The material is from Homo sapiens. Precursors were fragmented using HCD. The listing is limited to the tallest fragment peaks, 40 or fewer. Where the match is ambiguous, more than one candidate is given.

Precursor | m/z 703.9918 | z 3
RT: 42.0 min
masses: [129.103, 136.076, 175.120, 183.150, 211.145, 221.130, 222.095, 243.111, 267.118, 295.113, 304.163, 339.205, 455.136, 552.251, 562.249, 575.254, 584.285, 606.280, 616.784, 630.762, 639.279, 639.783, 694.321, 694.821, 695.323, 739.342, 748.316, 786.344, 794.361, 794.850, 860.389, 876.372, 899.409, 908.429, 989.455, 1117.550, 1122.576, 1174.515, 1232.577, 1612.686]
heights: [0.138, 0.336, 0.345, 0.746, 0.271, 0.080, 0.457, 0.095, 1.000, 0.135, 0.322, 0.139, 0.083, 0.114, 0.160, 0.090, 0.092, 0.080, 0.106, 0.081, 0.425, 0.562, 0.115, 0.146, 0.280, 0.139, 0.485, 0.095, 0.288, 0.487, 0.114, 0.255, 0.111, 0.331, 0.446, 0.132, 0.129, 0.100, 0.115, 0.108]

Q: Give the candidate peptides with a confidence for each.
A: MYPIQNMDKLQGEEEER (prob. 99%)

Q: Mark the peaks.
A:
mz,ion
267.118,a2
183.150,internal PI-CO
794.850,y13-NH3^2
748.316,y6
989.455,y8
175.120,y1
136.076,immonium Y
908.429,y15^2
304.163,y2
794.361,y13-H2O^2
211.145,internal PI
876.372,y7
562.249,y4
339.205,internal PIQ
739.342,y12^2
295.113,b2
1117.550,y9
1232.577,y10
552.251,b9-H2O^2
860.389,b7-H2O
616.784,y10^2
243.111,internal QN
584.285,internal PIQNM

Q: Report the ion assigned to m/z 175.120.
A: mz=175.120; ion=y1; description=the last residue (R), charge 1+

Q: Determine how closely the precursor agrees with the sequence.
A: That is an error of +1.4 ppm, since the calculated m/z is 703.9908.